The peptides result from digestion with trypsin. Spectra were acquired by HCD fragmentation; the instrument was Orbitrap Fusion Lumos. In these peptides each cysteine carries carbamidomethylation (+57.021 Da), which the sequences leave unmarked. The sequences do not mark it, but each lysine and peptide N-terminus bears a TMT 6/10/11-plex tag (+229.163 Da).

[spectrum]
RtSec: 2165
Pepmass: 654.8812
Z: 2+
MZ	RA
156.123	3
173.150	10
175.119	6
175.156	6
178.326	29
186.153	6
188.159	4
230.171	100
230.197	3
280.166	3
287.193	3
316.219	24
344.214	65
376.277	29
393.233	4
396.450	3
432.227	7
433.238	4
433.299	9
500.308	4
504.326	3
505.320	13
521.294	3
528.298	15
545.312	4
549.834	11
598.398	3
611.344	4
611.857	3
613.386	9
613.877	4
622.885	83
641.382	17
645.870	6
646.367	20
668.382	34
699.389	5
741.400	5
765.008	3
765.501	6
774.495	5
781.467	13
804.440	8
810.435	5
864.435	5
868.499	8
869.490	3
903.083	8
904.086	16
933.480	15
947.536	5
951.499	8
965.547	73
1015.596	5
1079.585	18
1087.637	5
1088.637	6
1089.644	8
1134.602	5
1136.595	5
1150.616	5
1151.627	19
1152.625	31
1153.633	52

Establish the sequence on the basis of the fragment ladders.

Precursor m/z 654.8812, charge 2+, neutral mass 1307.748 Da.

y series, C-terminal residue first, counted from water plus a proton (19.018):
y1 376.277: +357.259 = K(+229.16)
y2 505.320: +129.043 = E
y3 668.382: +163.062 = Y
y4 781.467: +113.085 = L/I
y5 868.499: +87.032 = S
y6 965.547: +97.048 = P
From the last y ion up to MH+: 343.21 = N with the terminal +229.16

From the N-terminus, the b series, with one proton (1.007) as its origin:
b1 344.214: +343.207 = N with the terminal +229.16
b3 528.298: +184.084 = a gap, perhaps P + S
b4 641.382: +113.084 = L/I
b5 804.440: +163.058 = Y
b6 933.480: +129.040 = E
Spacing between the final b ion and MH+ minus water: 357.26 = K(+229.16)

The peptide in the match is NPSIYEK, at 1307.749 Da by calculation. The steps do not tell L from I, so the letters chosen there are not shown by the ladders.

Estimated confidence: 99%
Assigned peaks: 230.171: intact tag, 316.219: a1, 344.214: b1, 376.277: y1, 500.308: a3, 505.320: y2, 528.298: b3, 613.386: a4, 641.382: b4, 646.367: precursor-NH3++, 668.382: y3, 781.467: y4, 804.440: b5, 868.499: y5, 933.480: b6, 947.536: y6-H2O, 965.547: y6